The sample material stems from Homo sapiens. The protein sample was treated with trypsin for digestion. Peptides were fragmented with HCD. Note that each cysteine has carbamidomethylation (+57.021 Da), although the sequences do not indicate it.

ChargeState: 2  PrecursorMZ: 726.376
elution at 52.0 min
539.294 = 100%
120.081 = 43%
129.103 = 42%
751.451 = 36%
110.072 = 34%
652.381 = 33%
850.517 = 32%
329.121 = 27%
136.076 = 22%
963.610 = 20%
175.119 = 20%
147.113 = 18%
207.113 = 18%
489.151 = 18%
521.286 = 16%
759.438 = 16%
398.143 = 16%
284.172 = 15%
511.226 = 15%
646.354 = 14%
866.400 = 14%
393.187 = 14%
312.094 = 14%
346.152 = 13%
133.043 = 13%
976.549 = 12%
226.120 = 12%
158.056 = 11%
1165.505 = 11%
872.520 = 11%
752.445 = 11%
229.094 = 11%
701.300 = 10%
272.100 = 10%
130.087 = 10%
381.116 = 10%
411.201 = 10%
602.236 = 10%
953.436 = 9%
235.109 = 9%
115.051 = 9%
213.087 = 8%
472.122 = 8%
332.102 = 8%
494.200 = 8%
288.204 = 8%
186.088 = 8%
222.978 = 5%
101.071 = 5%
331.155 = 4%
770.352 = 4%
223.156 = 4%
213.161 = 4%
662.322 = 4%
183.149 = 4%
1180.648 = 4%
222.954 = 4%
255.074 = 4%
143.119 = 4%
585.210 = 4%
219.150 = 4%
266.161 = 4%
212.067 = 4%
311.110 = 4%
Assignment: [Carbamyl]-NNGCLVVLPGTHK
Reliability: confident, 99%
Molecular formula: C61H102N20O19S
Theoretical neutral mass: 1450.7351 Da
Bonds covered: 10 of 12
Protein's organism: Homo sapiens
Observed mass: 1450.737 Da
Fragment assignments: 147.113: y1, 284.172: y2, 539.294: y5, 652.381: y6, 751.451: y7, 850.517: y8, 1180.648: y11, 158.056: b1, 272.100: b2, 329.121: b3, 489.151: b4, 602.236: b5, 701.300: b6, 129.103: y1-H2O, 130.087: y1-NH3, 266.161: y2-H2O, 521.286: y5-H2O, 255.074: b2-NH3, 311.110: b3-H2O, 312.094: b3-NH3, 472.122: b4-NH3, 585.210: b5-NH3, 213.161: internal LV, 332.102: internal NGC, 393.187: internal PGTH, 110.072: imm H, 133.043: imm C(cam)